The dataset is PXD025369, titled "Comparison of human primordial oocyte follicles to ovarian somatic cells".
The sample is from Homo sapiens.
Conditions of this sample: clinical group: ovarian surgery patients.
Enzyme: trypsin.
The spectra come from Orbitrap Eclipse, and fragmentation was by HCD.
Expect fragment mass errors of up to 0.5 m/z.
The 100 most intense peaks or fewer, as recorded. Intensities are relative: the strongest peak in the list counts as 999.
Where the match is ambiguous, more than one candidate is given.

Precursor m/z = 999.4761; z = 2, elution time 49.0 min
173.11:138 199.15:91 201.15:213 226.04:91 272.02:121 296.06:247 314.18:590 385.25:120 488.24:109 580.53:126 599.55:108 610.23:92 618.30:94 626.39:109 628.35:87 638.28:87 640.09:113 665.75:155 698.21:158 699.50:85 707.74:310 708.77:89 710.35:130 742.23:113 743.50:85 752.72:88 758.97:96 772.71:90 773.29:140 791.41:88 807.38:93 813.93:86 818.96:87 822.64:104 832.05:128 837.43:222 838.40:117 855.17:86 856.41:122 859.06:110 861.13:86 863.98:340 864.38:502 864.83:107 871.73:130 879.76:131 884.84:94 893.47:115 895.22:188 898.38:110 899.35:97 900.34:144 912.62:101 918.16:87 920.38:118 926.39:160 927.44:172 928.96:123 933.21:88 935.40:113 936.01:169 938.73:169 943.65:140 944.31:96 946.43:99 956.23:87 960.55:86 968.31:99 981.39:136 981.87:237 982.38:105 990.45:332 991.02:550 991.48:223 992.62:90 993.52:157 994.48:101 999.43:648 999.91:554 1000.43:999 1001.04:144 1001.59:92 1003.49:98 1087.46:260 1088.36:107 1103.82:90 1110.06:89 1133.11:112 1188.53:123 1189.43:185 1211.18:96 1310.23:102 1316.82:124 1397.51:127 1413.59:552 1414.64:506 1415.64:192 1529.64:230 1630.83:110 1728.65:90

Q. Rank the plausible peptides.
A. SLAPTDPQTSYAQEQYAK [0.99]

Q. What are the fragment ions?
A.
- a2, 173.11
- b2, 201.15
- b3, 272.02
- y5, 638.28
- y12++, 707.74
- y7, 837.43
- y7 iso1, 838.40
- y15++, 864.38
- b9-H2O, 893.47
- b10-NH3, 981.39
- precursor-H2O++, 990.45
- y9, 1087.46
- y9 iso1, 1088.36
- y10, 1188.53
- y12, 1413.59
- y12 iso1, 1414.64

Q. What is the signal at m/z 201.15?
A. m/z: 201.15 | Ion: b2 | Description: the first 2 residues (SL), charge 1+

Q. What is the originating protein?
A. Paternally-expressed gene 3 protein (PEG3, Q9GZU2), residues 1009 to 1026.

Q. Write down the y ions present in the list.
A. y5, y7, y9, y10, y12 and y15.

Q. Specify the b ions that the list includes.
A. b2 and b3.